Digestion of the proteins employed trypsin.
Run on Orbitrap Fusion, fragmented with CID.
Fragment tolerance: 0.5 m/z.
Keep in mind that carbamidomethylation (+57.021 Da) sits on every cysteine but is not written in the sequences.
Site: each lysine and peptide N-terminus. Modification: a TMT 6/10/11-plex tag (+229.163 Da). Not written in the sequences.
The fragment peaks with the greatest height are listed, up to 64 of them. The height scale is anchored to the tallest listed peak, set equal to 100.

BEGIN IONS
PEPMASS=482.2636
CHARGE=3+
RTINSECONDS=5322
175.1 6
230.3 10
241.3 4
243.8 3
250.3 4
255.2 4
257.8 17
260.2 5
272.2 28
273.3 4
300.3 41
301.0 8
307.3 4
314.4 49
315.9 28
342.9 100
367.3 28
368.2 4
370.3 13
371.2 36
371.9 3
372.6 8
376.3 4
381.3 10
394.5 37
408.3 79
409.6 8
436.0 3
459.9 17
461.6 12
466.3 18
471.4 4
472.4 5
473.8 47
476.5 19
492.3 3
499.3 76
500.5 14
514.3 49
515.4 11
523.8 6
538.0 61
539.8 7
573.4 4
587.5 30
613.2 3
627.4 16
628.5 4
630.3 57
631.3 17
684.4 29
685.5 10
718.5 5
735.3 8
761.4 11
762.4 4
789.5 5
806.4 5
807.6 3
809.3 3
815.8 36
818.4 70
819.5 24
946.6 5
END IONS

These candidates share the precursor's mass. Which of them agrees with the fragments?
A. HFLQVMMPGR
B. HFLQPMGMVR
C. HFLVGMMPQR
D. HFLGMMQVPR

D, sequence HFLGMMQVPR. Matched b and y ion counts: 12 for A, 11 for B, 11 for C and 26 for D.

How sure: 99%
Peak identities: 342.9 = b4^2+, 408.3 = b5^2+, 499.3 = y4, 818.4 = y7, 538.0 = b7^2+, 630.3 = y5, 314.4 = b3^2+, 514.3 = b2, 473.8 = b6^2+, 371.2 = y3, 587.5 = b8^2+, 684.4 = b4, 315.9 = y5^2+, 367.3 = b1, 272.2 = y2, 819.5 = y7 isotope, 476.5 = precursor-18^3+, 466.3 = y8^2+, 631.3 = y5 isotope, 257.8 = b2^2+, 627.4 = b3, 500.5 = y4 isotope, 515.4 = b2 isotope, 761.4 = y6, 381.3 = y6^2+, 685.5 = b4 isotope, 539.8 = y9^2+, 175.1 = y1, 946.6 = b6, 255.2 = y2-17, 250.3 = y4^2+, 368.2 = b1 isotope, 762.4 = y6 isotope, 628.5 = b3 isotope